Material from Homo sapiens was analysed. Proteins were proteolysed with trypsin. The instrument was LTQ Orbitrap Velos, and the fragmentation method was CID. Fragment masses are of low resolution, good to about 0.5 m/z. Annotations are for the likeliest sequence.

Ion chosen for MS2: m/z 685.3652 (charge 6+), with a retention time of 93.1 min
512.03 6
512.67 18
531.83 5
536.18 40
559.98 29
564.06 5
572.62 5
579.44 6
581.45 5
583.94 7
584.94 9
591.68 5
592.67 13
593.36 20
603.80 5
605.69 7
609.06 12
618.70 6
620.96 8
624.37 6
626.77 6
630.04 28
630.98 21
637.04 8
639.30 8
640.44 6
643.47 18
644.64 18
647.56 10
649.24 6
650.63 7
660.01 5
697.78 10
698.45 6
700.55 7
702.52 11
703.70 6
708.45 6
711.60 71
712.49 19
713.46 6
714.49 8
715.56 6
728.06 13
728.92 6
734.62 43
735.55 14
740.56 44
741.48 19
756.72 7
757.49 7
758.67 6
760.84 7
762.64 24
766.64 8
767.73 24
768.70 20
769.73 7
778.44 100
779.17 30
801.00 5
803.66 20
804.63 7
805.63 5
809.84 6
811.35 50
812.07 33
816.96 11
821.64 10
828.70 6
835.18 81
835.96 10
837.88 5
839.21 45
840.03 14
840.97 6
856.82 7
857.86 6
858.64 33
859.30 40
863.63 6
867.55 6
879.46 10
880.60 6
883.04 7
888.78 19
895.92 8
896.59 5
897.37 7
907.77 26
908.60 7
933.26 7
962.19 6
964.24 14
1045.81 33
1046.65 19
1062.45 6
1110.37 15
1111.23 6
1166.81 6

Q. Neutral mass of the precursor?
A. Result 4106.148 Da; calc: (m/z − 1.00728) × 6.

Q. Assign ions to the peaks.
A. 821.64 y15++ | 907.77 y17++ | 964.24 y18++ | 1045.81 y19++ | 1110.37 y20++ | 740.56 y20+++ | 778.44 y21+++ | 811.35 y22+++ | 835.18 y23+++ | 858.64 y24+++ | 1062.45 b11+ | 630.04 b13++ | 711.60 b14++ | 803.66 b16++ | 839.21 b17++ | 888.78 b18++

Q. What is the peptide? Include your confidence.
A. GNYSERVGAGAPVYLAAVLEYLTAEILELAGNAARDNKK
Match probability: 0.99
Lower-ranked matches: n/a